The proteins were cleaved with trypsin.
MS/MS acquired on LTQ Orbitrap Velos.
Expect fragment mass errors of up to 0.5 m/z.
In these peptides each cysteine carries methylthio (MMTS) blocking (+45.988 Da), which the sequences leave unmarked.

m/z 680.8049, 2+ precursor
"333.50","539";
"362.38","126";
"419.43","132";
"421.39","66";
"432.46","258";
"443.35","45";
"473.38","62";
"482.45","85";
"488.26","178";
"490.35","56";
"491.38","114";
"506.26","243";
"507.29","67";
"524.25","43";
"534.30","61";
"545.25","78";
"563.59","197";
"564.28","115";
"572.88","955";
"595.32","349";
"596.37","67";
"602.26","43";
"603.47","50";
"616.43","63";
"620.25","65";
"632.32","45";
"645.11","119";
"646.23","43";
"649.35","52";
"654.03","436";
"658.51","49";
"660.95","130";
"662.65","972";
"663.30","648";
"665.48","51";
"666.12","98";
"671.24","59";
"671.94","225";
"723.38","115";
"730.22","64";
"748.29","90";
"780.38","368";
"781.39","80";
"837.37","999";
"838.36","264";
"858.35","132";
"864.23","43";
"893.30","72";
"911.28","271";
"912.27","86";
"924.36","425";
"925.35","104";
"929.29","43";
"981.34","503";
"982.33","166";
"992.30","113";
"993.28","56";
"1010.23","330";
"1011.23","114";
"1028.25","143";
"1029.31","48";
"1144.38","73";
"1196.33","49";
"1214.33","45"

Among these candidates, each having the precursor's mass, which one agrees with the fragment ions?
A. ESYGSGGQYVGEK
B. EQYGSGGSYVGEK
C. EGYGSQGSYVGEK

Selected: A, ESYGSGGQYVGEK. Matched ions (b and y): 18 for A, 8 for B and 9 for C.

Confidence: 0.99
Fragment annotation: y6(2+) (362.38), y8(2+) (419.43), y4 (432.46), y10-H2O(2+) (482.45), y10(2+) (491.38), b5-H2O (506.26), b5-H2O 13C (507.29), b5 (524.25), y11(2+) (572.88), y5 (595.32), y5 13C (596.37), y12(2+) (616.43), b7-H2O (620.25), parent-H2O(2+) (671.94), y6 (723.38), b8-H2O (748.29), y7 (780.38), y7 13C (781.39), y8 (837.37), y8 13C (838.36), b9-H2O (911.28), y9 (924.36), y9 13C (925.35), b9 (929.29), y10 (981.34), y10 13C (982.33), b10 (1028.25), b10 13C (1029.31), y11 (1144.38), b12-H2O (1196.33)